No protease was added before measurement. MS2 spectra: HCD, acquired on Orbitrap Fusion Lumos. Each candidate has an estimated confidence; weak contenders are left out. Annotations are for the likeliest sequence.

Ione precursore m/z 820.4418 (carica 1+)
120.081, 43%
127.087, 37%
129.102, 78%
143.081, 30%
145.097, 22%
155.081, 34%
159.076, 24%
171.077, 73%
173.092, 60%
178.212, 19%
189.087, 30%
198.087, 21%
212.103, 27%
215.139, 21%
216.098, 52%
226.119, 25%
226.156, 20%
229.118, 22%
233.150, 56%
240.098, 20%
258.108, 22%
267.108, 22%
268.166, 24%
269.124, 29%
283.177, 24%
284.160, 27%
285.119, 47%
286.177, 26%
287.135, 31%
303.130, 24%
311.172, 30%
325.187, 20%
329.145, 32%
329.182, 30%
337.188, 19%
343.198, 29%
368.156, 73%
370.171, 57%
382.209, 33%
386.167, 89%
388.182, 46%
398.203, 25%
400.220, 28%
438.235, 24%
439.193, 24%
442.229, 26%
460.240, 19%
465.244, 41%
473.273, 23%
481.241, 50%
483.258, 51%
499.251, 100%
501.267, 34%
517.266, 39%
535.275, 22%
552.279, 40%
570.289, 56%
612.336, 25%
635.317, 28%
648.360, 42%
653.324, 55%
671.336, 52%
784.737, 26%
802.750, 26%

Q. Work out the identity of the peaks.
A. y(2) = 233.150; y(6) = 535.275; y(7) = 648.360; b(2) = 173.092; b(3) = 286.177; b(4) = 343.198; b(5) = 400.220; b(6) = 501.267; y(2)-H2O = 215.139; y(5)-H2O = 460.240; y(6)-H2O = 517.266; b(4)-H2O = 325.187; b(5)-H2O = 382.209; b(6)-H2O = 483.258; b(7)-H2O = 570.289; b(8)-H2O = 671.336; a(2) = 145.097; a(6) = 473.273; int GGT-H2O = 198.087; int GGT = 216.098; int GGTS = 303.130; int IGGT = 329.182

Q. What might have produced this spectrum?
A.
- TAIGGTSTI	0.99